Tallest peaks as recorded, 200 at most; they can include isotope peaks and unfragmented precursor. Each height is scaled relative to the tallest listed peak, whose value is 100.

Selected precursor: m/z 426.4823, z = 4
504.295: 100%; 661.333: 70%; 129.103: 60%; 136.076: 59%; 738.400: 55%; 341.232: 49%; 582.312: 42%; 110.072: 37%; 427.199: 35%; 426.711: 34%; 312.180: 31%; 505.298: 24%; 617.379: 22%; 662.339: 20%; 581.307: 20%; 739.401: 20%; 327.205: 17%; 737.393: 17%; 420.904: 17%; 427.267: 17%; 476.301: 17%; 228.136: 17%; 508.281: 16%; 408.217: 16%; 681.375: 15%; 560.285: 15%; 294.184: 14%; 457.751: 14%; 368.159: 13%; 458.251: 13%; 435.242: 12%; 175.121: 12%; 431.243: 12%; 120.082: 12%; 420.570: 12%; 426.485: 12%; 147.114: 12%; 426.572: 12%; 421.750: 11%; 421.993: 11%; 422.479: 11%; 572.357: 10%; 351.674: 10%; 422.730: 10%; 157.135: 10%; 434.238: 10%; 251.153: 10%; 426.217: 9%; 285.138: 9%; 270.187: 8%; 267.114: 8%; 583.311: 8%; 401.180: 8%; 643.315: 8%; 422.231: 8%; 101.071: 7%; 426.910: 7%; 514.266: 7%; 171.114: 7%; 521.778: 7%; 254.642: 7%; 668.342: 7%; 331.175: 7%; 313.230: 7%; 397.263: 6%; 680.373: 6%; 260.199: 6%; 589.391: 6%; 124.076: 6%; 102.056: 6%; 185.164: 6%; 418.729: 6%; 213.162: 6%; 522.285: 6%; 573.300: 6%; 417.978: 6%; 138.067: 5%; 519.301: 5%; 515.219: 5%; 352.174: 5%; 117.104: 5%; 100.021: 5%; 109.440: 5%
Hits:
1. MRREEIVQTYHLK	confident, 99%
Mods: none | Elemental formula: C74H123N23O21S | Calculated mass: 1701.8985 Da | Precursor error: +1.0 ppm | Matched intensity: 24% | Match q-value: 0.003 | Protein match: Major facilitator super MFS 1 (DEACI_1354, A0A8S0WX38) | Position in protein: 1-13 | Species: Acididesulfobacillus acetoxydans | Precursor neutral mass: 1701.900 Da
Peaks accounted for:
101.071: imm Q
102.056: imm E
110.072: imm H
129.103: y1-H2O
136.076: imm Y
147.114: y1
260.199: y2
351.674: b5^2
352.174: b5^2 13C
397.263: y3
408.217: b6^2
422.231: parent-NH3^4
422.479: parent-NH3^4 13C
422.730: parent-NH3^4 13C2
426.485: parent^4
457.751: b7^2
458.251: b7^2 13C
521.778: b8^2
522.285: b8^2 13C
573.300: b4

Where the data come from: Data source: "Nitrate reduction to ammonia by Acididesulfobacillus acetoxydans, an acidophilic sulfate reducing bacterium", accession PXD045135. The origin of the sample is Acididesulfobacillus acetoxydans. Experimental condition: strain: DSM 29876; material: cells; medium: anoxic basal medium with glycerol and yeast extract; time: mid-exponential phase; treatment: nitrate as electron acceptor (20 mM nitrate). enzyme=trypsin. Spectra were recorded on Orbitrap Exploris 480 using HCD fragmentation.